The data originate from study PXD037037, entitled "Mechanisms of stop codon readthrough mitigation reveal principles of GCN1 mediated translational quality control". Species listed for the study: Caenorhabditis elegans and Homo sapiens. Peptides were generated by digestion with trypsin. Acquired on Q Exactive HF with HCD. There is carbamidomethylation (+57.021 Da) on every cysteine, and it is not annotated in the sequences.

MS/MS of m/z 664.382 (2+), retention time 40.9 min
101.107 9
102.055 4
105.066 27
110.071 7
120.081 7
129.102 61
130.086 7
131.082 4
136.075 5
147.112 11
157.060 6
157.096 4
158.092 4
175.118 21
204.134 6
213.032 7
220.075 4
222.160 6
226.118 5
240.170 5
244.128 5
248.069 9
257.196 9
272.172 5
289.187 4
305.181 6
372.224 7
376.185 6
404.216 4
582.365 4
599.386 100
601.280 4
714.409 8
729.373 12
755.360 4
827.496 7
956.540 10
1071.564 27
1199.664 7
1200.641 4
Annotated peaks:
599.386	y5
1071.564	y9
175.118	y1
729.373	b6
956.540	y8
101.107	a1
257.196	b2
714.409	y6
827.496	y7
1199.664	y10
372.224	b3
244.128	KD internal
240.170	b2-NH3
102.055	imm E
158.092	y1-NH3
582.365	y5-NH3
Top candidate: KKDELDPLLTR, 0.99
Modifications: none; Elemental formula: C58H102N16O19; Matched intensity: 53%; From protein: Pre-mRNA-splicing factor CWC22 homolog (CWC22, Q9HCG8); Protein's organism: Homo sapiens